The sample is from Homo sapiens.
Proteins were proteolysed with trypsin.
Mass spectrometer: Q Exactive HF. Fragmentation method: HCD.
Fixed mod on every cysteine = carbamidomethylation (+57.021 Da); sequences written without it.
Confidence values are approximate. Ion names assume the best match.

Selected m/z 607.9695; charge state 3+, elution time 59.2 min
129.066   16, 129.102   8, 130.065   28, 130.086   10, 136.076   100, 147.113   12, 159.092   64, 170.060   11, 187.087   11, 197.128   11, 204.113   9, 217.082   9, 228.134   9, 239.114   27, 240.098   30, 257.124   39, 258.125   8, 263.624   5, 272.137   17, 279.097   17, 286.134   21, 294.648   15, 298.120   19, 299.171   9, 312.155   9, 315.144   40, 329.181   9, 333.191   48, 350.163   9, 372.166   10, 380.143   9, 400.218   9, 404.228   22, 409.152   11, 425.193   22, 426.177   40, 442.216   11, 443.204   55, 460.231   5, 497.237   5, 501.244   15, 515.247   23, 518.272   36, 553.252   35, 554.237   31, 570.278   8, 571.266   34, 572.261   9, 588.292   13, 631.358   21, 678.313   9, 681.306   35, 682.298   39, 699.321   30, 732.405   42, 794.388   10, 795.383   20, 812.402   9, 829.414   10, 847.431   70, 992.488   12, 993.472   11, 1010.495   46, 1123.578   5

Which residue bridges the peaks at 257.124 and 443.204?
That is a gap of 186.080, so it matches tryptophan (W) (residue mass 186.079).

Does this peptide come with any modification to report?
No reportable modification.

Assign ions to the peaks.
136.076 immonium Y
847.431 y7
159.092 immonium W
443.204 b3
333.191 y2
1010.495 y8
732.405 y6
426.177 b3-NH3
315.144 int. QW
682.298 b5-NH3
257.124 b2
518.272 y4
553.252 b4-H2O
681.306 b5-H2O
571.266 b4
554.237 b4-NH3
699.321 b5
240.098 b2-NH3
239.114 b2-H2O
404.228 y3
425.193 b3-H2O
631.358 y5
795.383 b6-NH3
279.097 int. YD
501.244 y4-NH3
147.113 y1
992.488 y8-H2O
993.472 y8-NH3
829.414 y7-H2O
794.388 b6-H2O
130.086 y1-NH3
372.166 int. NAW
812.402 b6
228.134 int. LN
299.171 int. LNA
400.218 int. TLNA
329.181 int. TLN
380.143 int. YDT
217.082 int. DT
258.125 int. AW
129.102 y1-H2O
1123.578 y9
497.237 y8-NH3 2+

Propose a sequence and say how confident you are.
  QQWQQLYDTLNAWK: 99%

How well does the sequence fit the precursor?
Compared with the calculated m/z (607.9688), the error amounts to +1.1 ppm.